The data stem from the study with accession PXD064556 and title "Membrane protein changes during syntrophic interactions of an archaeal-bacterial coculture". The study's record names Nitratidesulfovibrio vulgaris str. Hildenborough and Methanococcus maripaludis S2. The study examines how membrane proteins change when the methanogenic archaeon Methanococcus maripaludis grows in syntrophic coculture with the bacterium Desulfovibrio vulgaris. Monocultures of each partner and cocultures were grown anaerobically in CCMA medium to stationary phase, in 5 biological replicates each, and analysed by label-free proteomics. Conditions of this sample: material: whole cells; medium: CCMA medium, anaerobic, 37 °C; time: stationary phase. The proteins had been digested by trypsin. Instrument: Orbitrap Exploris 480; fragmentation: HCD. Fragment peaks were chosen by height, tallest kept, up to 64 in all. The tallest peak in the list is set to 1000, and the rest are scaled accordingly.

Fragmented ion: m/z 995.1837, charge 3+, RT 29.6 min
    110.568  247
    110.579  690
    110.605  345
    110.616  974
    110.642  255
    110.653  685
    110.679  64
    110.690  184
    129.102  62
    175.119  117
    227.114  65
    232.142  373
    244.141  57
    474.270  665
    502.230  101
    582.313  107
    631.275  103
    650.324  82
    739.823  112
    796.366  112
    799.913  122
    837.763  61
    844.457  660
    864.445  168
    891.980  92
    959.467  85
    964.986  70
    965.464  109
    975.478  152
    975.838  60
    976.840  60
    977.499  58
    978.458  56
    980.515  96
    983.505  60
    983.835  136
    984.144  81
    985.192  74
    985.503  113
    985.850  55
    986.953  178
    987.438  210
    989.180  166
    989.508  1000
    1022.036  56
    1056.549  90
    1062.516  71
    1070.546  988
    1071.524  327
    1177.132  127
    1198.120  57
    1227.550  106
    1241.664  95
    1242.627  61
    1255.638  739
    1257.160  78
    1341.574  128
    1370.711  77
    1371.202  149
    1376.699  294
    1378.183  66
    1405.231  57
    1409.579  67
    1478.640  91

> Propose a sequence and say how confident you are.
SREEEKLALAEELQRQNDALADIEGR (high)

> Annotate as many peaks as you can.
175.12 y1 +R, 232.14 y2 +G, 474.27 y4 +IE, 844.46 y8, 959.47 y9 +D, 799.91 y14++, 864.45 y15++ +E, 1056.55 y19++, 1177.13 y21++ +KL, 1241.66 y22++ +E, 1370.71 y24++ +EE, 244.14 b2 +SR, 502.23 b4 +EE, 631.28 b5 +E, 891.98 b15++, 1070.55 b18++ +QND, 1198.12 b21++ +ALA, 1255.64 b22++ +D, 1376.70 b24++ +IE, 1405.23 b25++ +G, 227.11 b2-NH3, 989.18 p-H2O+++, 989.51 p-NH3+++, 1371.20 y24++ isotope

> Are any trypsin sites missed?
The enzyme failed to cut after R2, K6 and R15, giving a count of 3.

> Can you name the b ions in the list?
b2, b4, b5, b15, b18, b21, b22, b24 and b25.

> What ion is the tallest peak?
For m/z 989.508, the assignment is p-NH3+++: the whole peptide after loss of ammonia.

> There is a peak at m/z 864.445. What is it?
The signal at m/z 864.445 is annotated y15++: the last 15 residues (ELQRQNDALADIEGR), charge 2+.